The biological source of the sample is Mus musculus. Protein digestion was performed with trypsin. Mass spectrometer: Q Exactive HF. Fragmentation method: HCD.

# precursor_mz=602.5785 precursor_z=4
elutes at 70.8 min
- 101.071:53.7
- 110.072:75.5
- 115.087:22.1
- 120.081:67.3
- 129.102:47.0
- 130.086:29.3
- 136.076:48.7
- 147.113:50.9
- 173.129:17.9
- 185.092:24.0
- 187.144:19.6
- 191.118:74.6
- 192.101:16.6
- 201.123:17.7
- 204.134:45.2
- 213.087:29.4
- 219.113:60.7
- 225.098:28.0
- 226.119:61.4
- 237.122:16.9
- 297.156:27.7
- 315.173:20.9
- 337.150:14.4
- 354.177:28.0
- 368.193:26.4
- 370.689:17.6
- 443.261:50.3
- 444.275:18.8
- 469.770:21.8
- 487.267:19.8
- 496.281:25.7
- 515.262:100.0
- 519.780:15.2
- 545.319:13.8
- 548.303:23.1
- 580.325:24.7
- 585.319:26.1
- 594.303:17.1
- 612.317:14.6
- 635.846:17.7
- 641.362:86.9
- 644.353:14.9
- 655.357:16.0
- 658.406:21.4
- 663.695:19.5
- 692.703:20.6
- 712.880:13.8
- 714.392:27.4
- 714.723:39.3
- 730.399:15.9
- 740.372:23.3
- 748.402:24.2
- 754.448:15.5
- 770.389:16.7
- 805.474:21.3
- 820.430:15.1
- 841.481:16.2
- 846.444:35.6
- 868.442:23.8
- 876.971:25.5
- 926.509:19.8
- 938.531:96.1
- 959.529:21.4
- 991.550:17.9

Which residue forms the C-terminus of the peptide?
The residue is lysine (K).

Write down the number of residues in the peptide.
22 amino acid residues.

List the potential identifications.
AFLSHVISQHQSLLGNIRSDGK (confidence 99%)

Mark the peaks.
101.071 -> Q immonium, 110.072 -> H immonium, 120.081 -> F immonium, 129.102 -> y1-H2O, 130.086 -> y1-NH3, 147.113 -> y1, 191.118 -> a2, 204.134 -> y2, 219.113 -> b2, 519.780 -> y19++++, 580.325 -> y11++, 635.846 -> y12-NH3++, 644.353 -> y12++, 655.357 -> b6, 663.695 -> y18+++, 692.703 -> y19+++, 712.880 -> y13++, 730.399 -> y20+++, 820.430 -> y15++, 846.444 -> y8, 876.971 -> y16++, 926.509 -> y17++, 959.529 -> y9